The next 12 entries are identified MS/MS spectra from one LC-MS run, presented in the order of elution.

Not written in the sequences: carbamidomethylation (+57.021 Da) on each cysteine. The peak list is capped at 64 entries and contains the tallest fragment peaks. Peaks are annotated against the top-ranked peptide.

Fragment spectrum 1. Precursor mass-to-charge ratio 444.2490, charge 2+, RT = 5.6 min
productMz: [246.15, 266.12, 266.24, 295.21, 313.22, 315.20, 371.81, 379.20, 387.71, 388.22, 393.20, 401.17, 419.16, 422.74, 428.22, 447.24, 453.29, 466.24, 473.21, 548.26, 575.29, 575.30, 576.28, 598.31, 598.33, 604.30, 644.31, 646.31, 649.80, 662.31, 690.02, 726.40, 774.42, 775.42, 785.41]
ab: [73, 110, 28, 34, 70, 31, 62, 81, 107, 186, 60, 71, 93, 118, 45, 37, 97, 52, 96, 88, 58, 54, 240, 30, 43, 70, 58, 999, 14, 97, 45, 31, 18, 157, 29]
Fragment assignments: 246.15 = y2, 575.29 = y5, 646.31 = y6, 774.42 = y7, 387.71 = y7(2+), 313.22 = b3, 428.22 = y4-H2O, 379.20 = y7-NH3(2+), 295.21 = b3-H2O, 401.17 = AEAE internal
Peptide candidates:
1. LKAEAEAR (0.95)
Molecular formula: C37H66N12O13; Cleavages seen: 4 of 7; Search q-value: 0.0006; Precursor neutral mass: 886.483 Da

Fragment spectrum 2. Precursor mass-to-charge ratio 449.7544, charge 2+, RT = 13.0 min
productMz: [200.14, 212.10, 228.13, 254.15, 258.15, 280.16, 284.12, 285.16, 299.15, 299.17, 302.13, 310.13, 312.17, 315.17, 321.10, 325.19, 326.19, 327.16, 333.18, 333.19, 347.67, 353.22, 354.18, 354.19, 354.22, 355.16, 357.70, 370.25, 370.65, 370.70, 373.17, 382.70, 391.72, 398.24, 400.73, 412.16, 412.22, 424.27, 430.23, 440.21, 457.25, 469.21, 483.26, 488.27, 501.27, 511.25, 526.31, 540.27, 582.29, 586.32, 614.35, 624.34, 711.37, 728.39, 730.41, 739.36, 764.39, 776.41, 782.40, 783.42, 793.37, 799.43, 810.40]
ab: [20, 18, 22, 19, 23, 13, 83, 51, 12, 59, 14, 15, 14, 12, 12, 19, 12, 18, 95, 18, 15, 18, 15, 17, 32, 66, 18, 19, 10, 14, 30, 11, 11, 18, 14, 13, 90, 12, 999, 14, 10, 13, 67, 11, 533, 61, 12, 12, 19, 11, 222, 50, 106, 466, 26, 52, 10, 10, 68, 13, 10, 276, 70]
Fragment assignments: 333.18 = y3, 430.23 = y4, 501.27 = y5, 614.35 = y6, 728.39 = y7, 799.43 = y8, 285.16 = b3, 398.24 = b4, 258.15 = y2-H2O, 315.17 = y3-H2O, 412.22 = y4-H2O, 483.26 = y5-H2O, 299.17 = y6-NH3(2+), 711.37 = y7-NH3, 782.40 = y8-NH3, 200.14 = NI-CO internal, 228.13 = NI internal, 284.12 = PGE internal, 355.16 = APGE internal
Peptide candidates:
1. VANIAPGEK (0.99)
Molecular formula: C39H67N11O13; Cleavages seen: 6 of 8; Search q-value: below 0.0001; Precursor neutral mass: 897.494 Da

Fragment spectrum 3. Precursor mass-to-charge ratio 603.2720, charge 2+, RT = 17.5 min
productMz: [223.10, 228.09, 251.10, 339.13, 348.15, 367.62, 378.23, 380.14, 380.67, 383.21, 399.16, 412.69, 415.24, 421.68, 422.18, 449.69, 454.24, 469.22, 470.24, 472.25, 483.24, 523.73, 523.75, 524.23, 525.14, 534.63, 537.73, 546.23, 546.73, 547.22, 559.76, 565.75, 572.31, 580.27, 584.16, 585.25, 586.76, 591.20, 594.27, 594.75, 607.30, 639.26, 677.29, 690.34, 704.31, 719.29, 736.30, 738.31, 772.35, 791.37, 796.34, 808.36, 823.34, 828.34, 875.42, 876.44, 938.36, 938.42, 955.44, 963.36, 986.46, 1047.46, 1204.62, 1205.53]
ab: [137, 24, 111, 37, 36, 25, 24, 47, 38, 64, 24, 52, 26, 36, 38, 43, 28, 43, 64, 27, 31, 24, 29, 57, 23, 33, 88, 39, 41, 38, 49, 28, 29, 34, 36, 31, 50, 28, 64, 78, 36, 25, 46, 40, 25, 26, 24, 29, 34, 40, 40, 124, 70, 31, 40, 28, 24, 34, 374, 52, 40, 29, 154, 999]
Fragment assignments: 383.21 = y3, 470.24 = y4, 607.30 = y5, 808.36 = y7, 955.44 = y8, 559.76 = y9(2+), 251.10 = b2, 736.30 = b6, 823.34 = b7, 537.73 = b9(2+), 704.31 = y6-NH3, 938.42 = y8-NH3, 469.22 = y8-H2O(2+), 719.29 = b6-NH3, 223.10 = a2, 594.27 = precursor-H2O(2+), 594.75 = precursor-NH3(2+), 1205.53 = precursor
Peptide candidates:
1. SYFSNHSNHI (0.99)
Molecular formula: C53H72N16O17; Cleavages seen: 7 of 9; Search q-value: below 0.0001; Precursor neutral mass: 1204.529 Da

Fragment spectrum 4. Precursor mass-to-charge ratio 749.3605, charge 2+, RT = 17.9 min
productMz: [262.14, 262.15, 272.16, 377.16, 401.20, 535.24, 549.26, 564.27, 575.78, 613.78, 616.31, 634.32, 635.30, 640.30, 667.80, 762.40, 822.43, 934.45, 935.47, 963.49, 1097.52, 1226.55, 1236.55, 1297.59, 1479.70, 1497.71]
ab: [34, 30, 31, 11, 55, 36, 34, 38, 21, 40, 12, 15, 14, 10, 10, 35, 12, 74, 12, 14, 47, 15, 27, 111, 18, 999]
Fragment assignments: 262.14 = y2, 377.16 = y3, 535.24 = y5, 634.32 = y6, 762.40 = y7, 934.45 = y9, 1097.52 = y10, 549.26 = y10(2+), 1226.55 = y11, 613.78 = y11(2+), 1297.59 = y12, 272.16 = b3, 401.20 = b4, 564.27 = b5, 963.49 = b9, 1236.55 = b12, 640.30 = y12-H2O(2+), 667.80 = b13-NH3(2+), 1497.71 = precursor
Peptide candidates:
1. SLAEYGDKVSADDK (0.99)
Molecular formula: C63H100N16O26; Cleavages seen: 9 of 13; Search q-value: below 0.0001; Precursor neutral mass: 1496.706 Da

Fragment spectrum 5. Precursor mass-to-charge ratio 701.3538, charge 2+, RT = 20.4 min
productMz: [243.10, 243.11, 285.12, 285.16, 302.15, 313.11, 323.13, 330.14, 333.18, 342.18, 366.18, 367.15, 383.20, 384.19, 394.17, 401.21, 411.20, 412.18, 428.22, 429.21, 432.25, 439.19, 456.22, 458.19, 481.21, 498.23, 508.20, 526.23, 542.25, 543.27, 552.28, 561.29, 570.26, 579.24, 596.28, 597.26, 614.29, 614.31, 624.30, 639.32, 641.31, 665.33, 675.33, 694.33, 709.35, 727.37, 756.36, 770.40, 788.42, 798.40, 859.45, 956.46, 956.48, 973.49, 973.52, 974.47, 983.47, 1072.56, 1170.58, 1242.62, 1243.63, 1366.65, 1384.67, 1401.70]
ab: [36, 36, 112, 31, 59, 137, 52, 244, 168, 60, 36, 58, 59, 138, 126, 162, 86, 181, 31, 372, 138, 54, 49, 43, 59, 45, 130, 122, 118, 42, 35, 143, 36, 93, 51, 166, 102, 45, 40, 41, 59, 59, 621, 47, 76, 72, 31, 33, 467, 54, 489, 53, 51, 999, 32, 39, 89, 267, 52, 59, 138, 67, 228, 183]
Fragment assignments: 333.18 = y3, 432.25 = y4, 561.29 = y5, 675.33 = y6, 788.42 = y7, 859.45 = y8, 973.49 = y9, 1072.56 = y10, 1243.63 = y12, 330.14 = b4, 429.21 = b5, 614.29 = b7, 727.37 = b8, 543.27 = y5-H2O, 770.40 = y7-H2O, 956.46 = y9-NH3, 313.11 = b4-NH3, 411.20 = b5-H2O, 412.18 = b5-NH3, 526.23 = b6-NH3, 596.28 = b7-H2O, 597.26 = b7-NH3, 302.15 = a4, 401.21 = a5, 1401.70 = precursor, 243.11 = AGN internal, 285.16 = VNA internal, 342.18 = AGNV internal, 458.19 = NEVD internal
Peptide candidates:
1. SAGNVNAINEVDAK (0.99)
Molecular formula: C57H96N18O23; Cleavages seen: 9 of 13; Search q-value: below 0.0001; Precursor neutral mass: 1400.693 Da

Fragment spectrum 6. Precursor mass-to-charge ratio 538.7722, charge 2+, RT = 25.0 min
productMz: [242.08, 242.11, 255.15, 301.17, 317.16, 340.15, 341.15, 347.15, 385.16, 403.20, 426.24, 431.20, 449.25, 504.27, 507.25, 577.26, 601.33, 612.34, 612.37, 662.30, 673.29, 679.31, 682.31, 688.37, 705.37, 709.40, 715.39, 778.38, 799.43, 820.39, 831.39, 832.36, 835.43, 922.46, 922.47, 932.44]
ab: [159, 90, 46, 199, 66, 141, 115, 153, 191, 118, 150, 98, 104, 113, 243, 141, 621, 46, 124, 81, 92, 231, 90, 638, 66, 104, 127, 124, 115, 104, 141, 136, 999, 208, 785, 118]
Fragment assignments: 504.27 = y4, 601.33 = y5, 301.17 = y5(2+), 688.37 = y6
Peptide candidates:
1. MKESPDITR (0.90)
Molecular formula: C44H77N13O16S; Cleavages seen: 3 of 8; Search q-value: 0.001; Precursor neutral mass: 1075.530 Da

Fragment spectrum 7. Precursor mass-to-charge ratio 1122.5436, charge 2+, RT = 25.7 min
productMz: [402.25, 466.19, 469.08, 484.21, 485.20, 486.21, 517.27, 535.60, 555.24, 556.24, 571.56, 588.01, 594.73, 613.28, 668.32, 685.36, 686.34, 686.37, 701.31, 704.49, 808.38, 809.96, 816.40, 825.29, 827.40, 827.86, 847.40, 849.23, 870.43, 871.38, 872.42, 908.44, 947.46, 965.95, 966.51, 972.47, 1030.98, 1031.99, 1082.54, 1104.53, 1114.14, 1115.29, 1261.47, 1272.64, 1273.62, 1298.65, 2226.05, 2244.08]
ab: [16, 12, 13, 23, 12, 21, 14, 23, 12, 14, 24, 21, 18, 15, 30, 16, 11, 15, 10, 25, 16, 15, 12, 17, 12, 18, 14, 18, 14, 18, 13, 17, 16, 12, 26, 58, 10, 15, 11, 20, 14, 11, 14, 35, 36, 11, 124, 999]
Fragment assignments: 402.25 = y4, 517.27 = y5, 947.46 = y11, 1272.64 = y14, 908.44 = y20(2+), 965.95 = y21(2+), 686.34 = b7, 972.47 = b10, 827.40 = y18-H2O(2+), 555.24 = b6-H2O, 668.32 = b7-H2O, 2244.08 = precursor
Peptide candidates:
1. LAEDGSIQGTPEVTSGGGADGVAR (0.90)
Molecular formula: C91H150N28O38; Cleavages seen: 7 of 23; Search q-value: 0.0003; Precursor neutral mass: 2243.073 Da

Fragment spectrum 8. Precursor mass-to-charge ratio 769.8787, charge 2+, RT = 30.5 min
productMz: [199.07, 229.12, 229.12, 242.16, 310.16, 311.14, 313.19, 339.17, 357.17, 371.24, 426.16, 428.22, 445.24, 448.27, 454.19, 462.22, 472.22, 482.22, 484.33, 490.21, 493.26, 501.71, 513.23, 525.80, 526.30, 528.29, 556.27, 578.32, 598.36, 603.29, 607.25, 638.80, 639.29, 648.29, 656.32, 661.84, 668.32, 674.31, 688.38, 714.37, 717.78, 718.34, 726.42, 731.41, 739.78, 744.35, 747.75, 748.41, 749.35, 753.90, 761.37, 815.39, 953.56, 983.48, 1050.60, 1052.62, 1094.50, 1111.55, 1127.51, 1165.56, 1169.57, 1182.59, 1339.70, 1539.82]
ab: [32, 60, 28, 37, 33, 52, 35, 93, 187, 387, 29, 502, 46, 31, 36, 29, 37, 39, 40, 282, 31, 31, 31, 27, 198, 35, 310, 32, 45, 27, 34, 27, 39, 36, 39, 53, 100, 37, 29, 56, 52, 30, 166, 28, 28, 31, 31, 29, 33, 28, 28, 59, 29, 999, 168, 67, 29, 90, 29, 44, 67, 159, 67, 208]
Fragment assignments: 668.32 = y6, 815.39 = y7, 983.48 = y9, 1111.55 = y10, 1182.59 = y11, 229.12 = b2, 357.17 = b3, 428.22 = b4, 556.27 = b5, 1094.50 = y10-NH3, 1165.56 = y11-NH3, 339.17 = b3-H2O, 761.37 = precursor-NH3(2+), 313.19 = LQA internal
Peptide candidates:
1. DLQAQPAFSEAAYK (0.90)
Molecular formula: C69H103N17O23; Cleavages seen: 6 of 13; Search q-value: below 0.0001; Precursor neutral mass: 1537.743 Da
Likely co-fragmented peptide: LSSSDPNLQNIPVR (2+, m/z 770.41): 371.24 = y3, 490.21 = b5, 598.36 = y5, 726.42 = y6, 953.56 = y8, 1050.60 = y9, 1169.57 = b11, 1339.70 = y12

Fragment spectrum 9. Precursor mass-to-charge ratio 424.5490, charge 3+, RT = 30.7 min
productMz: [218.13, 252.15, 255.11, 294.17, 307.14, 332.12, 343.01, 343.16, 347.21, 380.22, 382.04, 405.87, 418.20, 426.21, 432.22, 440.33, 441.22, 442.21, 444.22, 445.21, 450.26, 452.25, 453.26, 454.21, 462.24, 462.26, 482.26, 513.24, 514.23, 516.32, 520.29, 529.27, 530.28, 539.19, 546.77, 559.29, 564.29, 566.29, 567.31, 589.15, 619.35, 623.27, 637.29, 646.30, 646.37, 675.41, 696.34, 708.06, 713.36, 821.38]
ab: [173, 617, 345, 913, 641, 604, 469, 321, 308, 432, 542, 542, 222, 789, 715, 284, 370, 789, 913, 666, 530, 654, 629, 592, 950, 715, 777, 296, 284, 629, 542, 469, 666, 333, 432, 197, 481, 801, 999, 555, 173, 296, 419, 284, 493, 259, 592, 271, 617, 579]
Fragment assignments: 452.25 = y4, 566.29 = y5, 713.36 = y6, 347.21 = b3, 462.24 = b4, 559.29 = b5, 696.34 = y6-NH3, 454.21 = y8-H2O(2+), 444.22 = b4-H2O, 445.21 = b4-NH3
Peptide candidates:
1. FKADPFNTGFK (0.90)
Molecular formula: C61H86N14O16; Cleavages seen: 5 of 10; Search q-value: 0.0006; Precursor neutral mass: 1270.625 Da

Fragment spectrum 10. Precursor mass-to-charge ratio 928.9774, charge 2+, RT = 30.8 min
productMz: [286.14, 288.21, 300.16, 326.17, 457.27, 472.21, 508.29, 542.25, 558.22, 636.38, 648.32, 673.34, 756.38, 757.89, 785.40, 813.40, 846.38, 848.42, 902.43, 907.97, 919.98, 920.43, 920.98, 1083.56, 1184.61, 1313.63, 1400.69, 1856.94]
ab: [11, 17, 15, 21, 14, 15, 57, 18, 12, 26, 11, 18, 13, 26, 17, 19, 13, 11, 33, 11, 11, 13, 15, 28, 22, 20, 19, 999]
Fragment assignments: 288.21 = y2, 508.29 = y4, 636.38 = y5, 1083.56 = y10, 1184.61 = y11, 1313.63 = y12, 1400.69 = y13, 457.27 = b4, 673.34 = b6, 648.32 = y12-H2O(2+), 326.17 = b3-H2O, 756.38 = b7-H2O, 813.40 = b8-H2O, 919.98 = precursor-H2O(2+), 1856.94 = precursor
Peptide candidates:
1. ITEISETGGAFDKGYIR (0.90)
Molecular formula: C82H129N21O28; Cleavages seen: 7 of 16; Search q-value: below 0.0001; Precursor neutral mass: 1855.940 Da

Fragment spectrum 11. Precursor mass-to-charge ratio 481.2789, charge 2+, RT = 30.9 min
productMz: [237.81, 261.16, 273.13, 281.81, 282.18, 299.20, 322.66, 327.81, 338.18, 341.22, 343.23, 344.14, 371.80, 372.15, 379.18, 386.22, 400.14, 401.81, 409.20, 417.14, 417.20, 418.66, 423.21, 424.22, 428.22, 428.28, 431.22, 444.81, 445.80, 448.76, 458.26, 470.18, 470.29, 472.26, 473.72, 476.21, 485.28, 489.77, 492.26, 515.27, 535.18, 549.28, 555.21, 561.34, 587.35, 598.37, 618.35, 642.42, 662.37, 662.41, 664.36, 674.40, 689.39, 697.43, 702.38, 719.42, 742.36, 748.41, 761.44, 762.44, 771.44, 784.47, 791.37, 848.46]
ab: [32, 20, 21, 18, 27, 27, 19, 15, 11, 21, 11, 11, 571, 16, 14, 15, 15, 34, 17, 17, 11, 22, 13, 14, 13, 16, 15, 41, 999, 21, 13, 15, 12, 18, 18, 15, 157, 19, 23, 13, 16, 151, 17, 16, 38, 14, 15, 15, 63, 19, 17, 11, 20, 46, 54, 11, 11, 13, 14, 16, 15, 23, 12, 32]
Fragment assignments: 379.18 = y3, 492.26 = y4, 549.28 = y5, 662.37 = y6, 761.44 = y7, 848.46 = y8, 470.29 = b5, 485.28 = y5-CH4SO, 598.37 = y6-CH4SO, 697.43 = y7-CH4SO, 784.47 = y8-CH4SO, 282.18 = b3-H2O
Peptide candidates:
1. ISVIGIGM(+15.99)R (0.90)
Molecular formula: C41H76N12O12S; Cleavages seen: 6 of 8; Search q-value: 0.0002; Precursor neutral mass: 960.543 Da

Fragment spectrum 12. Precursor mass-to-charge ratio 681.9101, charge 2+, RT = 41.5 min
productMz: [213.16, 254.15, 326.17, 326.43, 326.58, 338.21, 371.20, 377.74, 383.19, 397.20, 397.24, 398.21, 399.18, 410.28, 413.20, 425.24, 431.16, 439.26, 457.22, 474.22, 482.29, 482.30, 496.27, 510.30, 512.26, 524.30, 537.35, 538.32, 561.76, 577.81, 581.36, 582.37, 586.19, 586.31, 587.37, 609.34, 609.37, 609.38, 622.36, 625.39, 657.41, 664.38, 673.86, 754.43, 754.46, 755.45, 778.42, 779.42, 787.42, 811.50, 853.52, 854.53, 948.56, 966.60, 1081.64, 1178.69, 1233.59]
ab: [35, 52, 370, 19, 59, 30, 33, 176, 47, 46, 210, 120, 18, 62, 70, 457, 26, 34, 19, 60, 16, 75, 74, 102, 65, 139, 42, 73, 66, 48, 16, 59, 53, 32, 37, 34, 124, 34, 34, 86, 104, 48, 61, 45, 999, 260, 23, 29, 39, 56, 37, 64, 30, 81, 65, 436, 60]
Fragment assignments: 657.41 = y7, 754.46 = y8, 377.74 = y8(2+), 853.52 = y9, 966.60 = y10, 1081.64 = y11, 1178.69 = y12, 397.20 = b4, 510.30 = b5, 609.37 = b6, 482.30 = a5, 581.36 = a6, 425.24 = PDLV internal
Peptide candidates:
1. LAPDLVPAAVVAAR (0.90)
Molecular formula: C62H107N17O17; Cleavages seen: 6 of 13; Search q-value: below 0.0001; Precursor neutral mass: 1361.806 Da

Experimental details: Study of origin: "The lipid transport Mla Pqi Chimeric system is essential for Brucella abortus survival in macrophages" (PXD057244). The analysed material came from Brucella abortus. Sample details: material: cell lysate; extract: Strep-tag affinity pull-down of MpcA (MagStrep XT beads). Proteins were subjected to digestion with trypsin. The measurements were made on timsTOF Pro.